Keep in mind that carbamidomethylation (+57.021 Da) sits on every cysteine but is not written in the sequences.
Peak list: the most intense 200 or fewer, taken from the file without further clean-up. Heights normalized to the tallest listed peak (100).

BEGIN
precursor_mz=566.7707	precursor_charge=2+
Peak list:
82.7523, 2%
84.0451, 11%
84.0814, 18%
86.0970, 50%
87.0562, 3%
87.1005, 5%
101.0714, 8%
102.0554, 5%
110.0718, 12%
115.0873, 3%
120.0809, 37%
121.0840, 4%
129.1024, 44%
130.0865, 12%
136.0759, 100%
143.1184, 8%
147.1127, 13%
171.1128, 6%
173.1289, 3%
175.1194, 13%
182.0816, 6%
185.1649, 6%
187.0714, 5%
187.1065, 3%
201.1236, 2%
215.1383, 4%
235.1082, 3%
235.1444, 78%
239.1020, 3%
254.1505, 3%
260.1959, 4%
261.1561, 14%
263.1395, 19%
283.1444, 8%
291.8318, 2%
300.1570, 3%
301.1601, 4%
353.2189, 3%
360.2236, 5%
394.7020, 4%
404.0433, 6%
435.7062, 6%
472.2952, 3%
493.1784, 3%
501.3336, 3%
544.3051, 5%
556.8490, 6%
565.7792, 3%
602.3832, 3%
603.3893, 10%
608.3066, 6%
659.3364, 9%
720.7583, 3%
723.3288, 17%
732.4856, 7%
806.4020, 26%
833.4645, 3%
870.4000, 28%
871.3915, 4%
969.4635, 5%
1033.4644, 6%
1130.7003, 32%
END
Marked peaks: 84.0814 (Imm-K-NH3); 120.0809 (Imm-F); 121.0840 (Imm-F 13C); 129.1024 (y(1)-H2O); 130.0865 (y(1)-NH3); 136.0759 (Imm-Y); 147.1127 (y(1)); 173.1289 (TV-CO internal); 187.1065 (y(2)-NH3); 201.1236 (TV internal); 235.1444 (a(2)); 261.1561 (y(3)); 263.1395 (b(2)); 360.2236 (y(4)); 435.7062 (y(8)²⁺); 544.3051 (y(6)-CH4SO); 608.3066 (y(6)); 659.3364 (y(7)-CH4SO); 723.3288 (y(7)); 806.4020 (y(8)-CH4SO); 870.4000 (y(8)); 969.4635 (y(9)-CH4SO); 1033.4644 (y(9))
Top hit: VYFDM[Oxidation]TVGGK, probability 0.99
Modified residues: oxidation on M5
Elemental formula: C51H77N11O16S
Mass error: -0.2 ppm
Bonds covered: 7 of 9
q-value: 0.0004
Neutral mass: 1131.527 Da
Stretches of unproven order: M5-T6

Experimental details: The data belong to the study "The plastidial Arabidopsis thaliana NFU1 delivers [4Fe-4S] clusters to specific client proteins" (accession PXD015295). Sample from Arabidopsis thaliana. Experimental condition: material: seedlings; time: 14 days; extract: anti-GFP co-immunoprecipitate. The proteins had been digested by trypsin. What were the spectra measured on? Q Exactive. Where isotope peaks gave a fragment's charge, it was converted to its singly charged m/z.